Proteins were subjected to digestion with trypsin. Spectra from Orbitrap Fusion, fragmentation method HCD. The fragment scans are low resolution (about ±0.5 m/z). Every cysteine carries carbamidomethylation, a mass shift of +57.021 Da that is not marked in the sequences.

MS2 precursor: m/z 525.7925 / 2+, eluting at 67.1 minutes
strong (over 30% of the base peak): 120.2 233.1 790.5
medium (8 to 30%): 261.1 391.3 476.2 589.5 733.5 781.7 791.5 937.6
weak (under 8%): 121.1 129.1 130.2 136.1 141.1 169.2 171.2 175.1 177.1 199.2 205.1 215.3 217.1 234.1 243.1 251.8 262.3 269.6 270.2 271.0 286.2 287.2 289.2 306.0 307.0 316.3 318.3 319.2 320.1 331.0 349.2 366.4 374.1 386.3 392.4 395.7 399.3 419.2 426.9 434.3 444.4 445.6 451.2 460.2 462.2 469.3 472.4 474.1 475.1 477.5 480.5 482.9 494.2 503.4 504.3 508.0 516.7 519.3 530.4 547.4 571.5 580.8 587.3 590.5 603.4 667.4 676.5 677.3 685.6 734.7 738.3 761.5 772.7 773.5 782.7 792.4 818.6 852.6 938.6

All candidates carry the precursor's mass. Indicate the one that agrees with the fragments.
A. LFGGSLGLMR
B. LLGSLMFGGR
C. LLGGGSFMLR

A

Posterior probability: 99%
What each peak is: [(175.1, "y1"), (306.0, "y2"), (419.2, "y3"), (476.2, "y4"), (589.5, "y5"), (676.5, "y6"), (733.5, "y7"), (790.5, "y8"), (937.6, "y9"), (469.3, "y9^2"), (261.1, "b2"), (318.3, "b3"), (571.5, "y5-18"), (243.1, "b2-18"), (444.4, "b5-18"), (233.1, "a2"), (434.3, "a5"), (120.2, "F immonium"), (590.5, "y5 13C"), (677.3, "y6 13C"), (734.7, "y7 13C"), (791.5, "y8 13C"), (938.6, "y9 13C")]